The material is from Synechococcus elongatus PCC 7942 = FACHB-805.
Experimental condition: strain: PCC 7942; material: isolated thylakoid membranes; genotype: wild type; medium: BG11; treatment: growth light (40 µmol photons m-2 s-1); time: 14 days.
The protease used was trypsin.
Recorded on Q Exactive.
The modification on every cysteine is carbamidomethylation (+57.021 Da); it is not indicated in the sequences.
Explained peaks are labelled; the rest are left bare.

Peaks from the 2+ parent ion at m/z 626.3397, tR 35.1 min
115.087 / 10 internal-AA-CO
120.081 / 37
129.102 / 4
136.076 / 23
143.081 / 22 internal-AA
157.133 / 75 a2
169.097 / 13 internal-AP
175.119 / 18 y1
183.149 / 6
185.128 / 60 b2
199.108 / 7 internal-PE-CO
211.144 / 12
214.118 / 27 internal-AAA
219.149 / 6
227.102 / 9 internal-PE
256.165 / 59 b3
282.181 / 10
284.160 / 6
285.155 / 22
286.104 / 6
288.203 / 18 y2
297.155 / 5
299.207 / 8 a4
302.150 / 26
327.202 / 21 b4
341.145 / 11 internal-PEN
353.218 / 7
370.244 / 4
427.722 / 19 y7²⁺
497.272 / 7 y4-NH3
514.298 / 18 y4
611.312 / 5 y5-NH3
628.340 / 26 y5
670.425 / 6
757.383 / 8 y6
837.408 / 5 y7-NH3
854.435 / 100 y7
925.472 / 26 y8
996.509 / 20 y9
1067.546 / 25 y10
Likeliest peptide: AIAAAPENPELR
Probability: 99%
Elemental formula: C54H90N16O18
Precursor mass error: +2.4 ppm
Backbone bonds with an ion: 9 of 11
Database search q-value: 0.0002